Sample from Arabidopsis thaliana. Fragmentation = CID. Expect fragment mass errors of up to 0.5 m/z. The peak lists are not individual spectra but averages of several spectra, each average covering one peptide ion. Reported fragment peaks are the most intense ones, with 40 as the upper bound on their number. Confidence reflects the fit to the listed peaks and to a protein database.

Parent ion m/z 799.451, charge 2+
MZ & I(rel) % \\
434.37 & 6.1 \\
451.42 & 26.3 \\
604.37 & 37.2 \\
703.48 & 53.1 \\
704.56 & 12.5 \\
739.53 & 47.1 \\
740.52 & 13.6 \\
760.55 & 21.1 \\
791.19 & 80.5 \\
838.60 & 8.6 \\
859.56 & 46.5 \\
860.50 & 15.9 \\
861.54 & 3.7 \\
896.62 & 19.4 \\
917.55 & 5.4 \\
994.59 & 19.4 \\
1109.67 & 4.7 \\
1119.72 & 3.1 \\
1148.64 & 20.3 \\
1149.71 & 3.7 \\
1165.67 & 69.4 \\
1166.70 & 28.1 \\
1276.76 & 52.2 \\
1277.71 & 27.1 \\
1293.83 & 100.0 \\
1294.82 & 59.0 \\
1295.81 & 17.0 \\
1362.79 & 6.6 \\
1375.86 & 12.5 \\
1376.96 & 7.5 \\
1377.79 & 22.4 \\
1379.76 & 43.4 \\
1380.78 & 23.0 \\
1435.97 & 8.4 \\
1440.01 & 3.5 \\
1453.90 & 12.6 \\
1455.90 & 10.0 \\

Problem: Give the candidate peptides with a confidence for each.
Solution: [iTRAQ8plex]-QGNVGVGC[Carbamidomethyl]AK[iTRAQ8plex]
Confidence: 0.99

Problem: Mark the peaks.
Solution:
y1-17: 434.37
y1: 451.42
b3: 604.37
b4: 703.48
b4 isotope: 704.56
y4: 739.53
y4 isotope: 740.52
b5: 760.55
y5: 838.60
b6: 859.56
b6 isotope: 860.50
y7: 994.59
a9: 1119.72
y9-17: 1148.64
y9-17 isotope: 1149.71
y9: 1165.67
y9 isotope: 1166.70

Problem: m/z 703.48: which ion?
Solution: At m/z 703.48 the ion is b4, which denotes the first 4 residues (QGNV), charge 1+.

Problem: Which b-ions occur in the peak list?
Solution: b3, b4, b5 and b6.

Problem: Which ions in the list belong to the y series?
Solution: y1, y4, y5, y7 and y9.